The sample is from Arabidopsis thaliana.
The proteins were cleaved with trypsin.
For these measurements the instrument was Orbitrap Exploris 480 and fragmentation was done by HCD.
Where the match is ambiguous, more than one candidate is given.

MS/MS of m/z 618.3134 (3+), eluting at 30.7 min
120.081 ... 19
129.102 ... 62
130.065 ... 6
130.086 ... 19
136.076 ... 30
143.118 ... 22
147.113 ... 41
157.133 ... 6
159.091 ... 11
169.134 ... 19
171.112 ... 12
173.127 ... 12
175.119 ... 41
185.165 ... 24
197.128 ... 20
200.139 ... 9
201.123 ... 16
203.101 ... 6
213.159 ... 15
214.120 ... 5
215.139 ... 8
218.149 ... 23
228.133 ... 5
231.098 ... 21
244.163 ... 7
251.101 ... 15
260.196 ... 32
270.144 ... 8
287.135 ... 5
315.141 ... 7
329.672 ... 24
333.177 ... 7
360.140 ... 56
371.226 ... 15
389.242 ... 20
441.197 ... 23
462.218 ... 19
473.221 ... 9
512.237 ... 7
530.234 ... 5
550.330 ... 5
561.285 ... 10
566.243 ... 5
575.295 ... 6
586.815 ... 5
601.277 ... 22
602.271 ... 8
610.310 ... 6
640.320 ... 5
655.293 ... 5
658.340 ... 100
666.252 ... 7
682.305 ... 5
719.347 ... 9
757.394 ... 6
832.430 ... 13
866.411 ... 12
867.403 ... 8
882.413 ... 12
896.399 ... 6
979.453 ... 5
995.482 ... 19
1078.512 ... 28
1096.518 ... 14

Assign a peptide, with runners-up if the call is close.
#1 VLTVHGSGDETVPVEDAK, probability 0.99

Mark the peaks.
129.102: y_1-H2O, 130.086: y_1-NH3, 147.113: y_1, 185.165: a_2, 200.139: y_2-H2O, 201.123: y_2-NH3, 213.159: b_2, 218.149: y_2, 329.672: y_6^2, 333.177: y_3, 441.197: PVED internal, 462.218: y_4, 512.237: PVEDA internal, 550.330: b_5, 561.285: y_5, 640.320: y_6-H2O, 658.340: y_6, 995.482: b_10, 1078.512: b_11-H2O, 1096.518: b_11

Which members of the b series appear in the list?
b2, b5, b10 and b11.

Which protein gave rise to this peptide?
Alpha/beta-Hydrolases superfamily protein (At3g47560, F4JBL2), residues 252 to 269; it is shared, with other genes numbering 5.

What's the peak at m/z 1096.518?
Ion: b_11. m/z: 1096.518. Corresponds to the first 11 residues (VLTVHGSGDET), charge 1+.